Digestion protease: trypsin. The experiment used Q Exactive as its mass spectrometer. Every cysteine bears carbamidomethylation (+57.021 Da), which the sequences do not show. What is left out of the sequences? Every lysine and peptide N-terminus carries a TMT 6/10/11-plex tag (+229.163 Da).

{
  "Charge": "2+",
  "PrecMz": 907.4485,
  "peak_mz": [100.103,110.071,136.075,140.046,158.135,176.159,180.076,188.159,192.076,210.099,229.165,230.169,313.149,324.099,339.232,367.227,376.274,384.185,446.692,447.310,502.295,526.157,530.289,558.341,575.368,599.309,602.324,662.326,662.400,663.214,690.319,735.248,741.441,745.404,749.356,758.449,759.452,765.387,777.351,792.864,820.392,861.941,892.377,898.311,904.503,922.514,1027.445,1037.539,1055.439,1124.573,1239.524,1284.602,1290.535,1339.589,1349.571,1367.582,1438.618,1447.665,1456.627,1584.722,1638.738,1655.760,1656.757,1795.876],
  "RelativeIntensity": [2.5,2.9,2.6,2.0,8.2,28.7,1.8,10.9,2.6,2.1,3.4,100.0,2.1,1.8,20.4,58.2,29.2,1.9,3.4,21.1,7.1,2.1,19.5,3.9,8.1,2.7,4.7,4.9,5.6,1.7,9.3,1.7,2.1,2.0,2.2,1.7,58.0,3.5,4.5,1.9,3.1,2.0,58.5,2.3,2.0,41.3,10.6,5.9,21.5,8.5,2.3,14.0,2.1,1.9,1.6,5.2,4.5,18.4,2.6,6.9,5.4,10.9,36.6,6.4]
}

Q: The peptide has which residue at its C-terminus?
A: It is lysine (K).

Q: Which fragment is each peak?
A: y(1) +K 376.274 | y(2) +A 447.310 | y(3) +Q 575.368 | y(4) +S 662.400 | y(5) +P 759.452 | y(6) +Y 922.514 | y(7) +D 1037.539 | y(8) +S 1124.573 | y(9) +C 1284.602 | y(10) +Y 1447.665 | b(1) +H 367.227 | b(2) +Y 530.289 | b(3) +C 690.319 | b(4) +S 777.351 | b(5) +D 892.377 | b(5)++ 446.692 | b(6) +Y 1055.439 | b(8) +PS 1239.524 | b(9) +Q 1367.582 | b(10) +A 1438.618 | y(3)-NH3 558.341 | y(5)-H2O 741.441 | y(6)-H2O 904.503 | b(9)-H2O 1349.571 | a(1) 339.232 | a(2) 502.295 | a(3) 662.326 | a(4) 749.356 | a(6) 1027.445 | a(9) 1339.589 | internal-PSQ 313.149 | internal-YC 324.099 | internal-PSQA 384.185 | internal-YCSD 526.157 | imm. H 110.071 | imm. Y 136.075 | whole tag 230.169

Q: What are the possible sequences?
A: HYCSDYPSQAK
Match probability: 99%

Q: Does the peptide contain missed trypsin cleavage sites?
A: It has none.

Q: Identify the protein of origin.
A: ShKT domain-containing protein (NEMVEDRAFT_v1g241092, A7RW24), residues 50 to 60.

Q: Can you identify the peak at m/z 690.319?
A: m/z 690.319 is labelled b(3), which refers to the first 3 residues (HYC), charge 1+.

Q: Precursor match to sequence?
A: Calculated m/z 907.4508 implies an error of -2.5 ppm.